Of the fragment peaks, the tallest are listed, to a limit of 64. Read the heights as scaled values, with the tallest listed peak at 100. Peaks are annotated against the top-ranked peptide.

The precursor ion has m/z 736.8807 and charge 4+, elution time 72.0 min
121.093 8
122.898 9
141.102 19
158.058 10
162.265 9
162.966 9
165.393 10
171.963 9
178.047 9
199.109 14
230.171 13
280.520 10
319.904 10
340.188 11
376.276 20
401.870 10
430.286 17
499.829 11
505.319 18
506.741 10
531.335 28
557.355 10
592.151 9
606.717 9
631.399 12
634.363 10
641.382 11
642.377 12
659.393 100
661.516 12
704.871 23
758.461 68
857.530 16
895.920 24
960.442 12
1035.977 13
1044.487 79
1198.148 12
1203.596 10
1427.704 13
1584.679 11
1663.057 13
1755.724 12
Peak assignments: 376.276 is y1; 505.319 is y2; 634.363 is y3; 895.920 is y13²⁺; 960.442 is y14²⁺; 1044.487 is y16²⁺; 430.286 is b2; 531.335 is b3; 659.393 is b4; 758.461 is b5; 857.530 is b6; 1035.977 is y16-NH3²⁺; 641.382 is b4-H2O; 631.399 is a4; 230.171 is whole tag
Peptide call: [TMT6plex]-TVTQVVPAEGQENGQREEEEEK[TMT6plex] (prob. 90%)
Modified residues: a TMT 6/10/11-plex tag on the N-terminus and a TMT 6/10/11-plex tag on K22
Elemental formula: C117[13C]8H204N32[15N]2O47
Error: +3.7 ppm
Intensity explained: 59%

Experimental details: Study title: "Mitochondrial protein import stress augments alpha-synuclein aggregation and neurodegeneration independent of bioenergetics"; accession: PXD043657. The sample originates from Mus musculus. Sample conditions: material: spinal cord, Triton X-100 insoluble fraction; extract: 0.5% Triton X-100 insoluble fraction. Protease for the digest: trypsin. The measurements were made on Orbitrap Fusion Lumos.